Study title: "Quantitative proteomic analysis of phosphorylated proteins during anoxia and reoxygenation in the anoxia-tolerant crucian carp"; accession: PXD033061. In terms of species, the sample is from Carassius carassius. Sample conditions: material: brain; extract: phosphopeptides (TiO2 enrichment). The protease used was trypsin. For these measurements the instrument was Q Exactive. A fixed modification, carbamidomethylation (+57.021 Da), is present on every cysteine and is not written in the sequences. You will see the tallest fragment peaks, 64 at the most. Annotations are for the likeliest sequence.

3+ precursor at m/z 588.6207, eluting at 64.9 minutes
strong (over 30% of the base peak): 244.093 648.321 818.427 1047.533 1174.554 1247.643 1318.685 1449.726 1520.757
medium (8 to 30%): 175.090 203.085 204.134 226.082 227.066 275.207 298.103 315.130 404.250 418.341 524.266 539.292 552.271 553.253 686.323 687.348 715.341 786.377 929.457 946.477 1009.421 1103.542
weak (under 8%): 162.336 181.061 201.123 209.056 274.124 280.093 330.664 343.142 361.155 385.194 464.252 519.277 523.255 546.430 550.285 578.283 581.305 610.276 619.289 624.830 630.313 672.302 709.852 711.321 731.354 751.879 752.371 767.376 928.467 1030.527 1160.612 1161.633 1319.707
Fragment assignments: y2 (275.207); y3 (404.250); y4 (519.277); y5 (648.321); y7 (818.427); y8 (946.477); y9 (1047.533); y9 2+ (524.266); y10 (1160.612); y11 (1247.643); y12 (1318.685); y13 (1449.726); y14 (1520.757); b2 (244.093); b3 (315.130); y5-H2O (630.313); y8-H2O (928.467); y8-NH3 (929.457); y14-H2O 2+ (751.879); y14-NH3 2+ (752.371); b2-H2O (226.082); b2-NH3 (227.066); b3-NH3 (298.103); int. AM-CO (175.090); int. SL (201.123); int. AM (203.085); int. AMAS (361.155)
Assignment: DQAMASLTQGIEDEKK
Conf.: near certain
Modified residues: none; Calculated mass: 1762.8407 Da; Matched intensity: 74%; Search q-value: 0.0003; Order not fixed by the main ion series: D1-Q2, G10-I11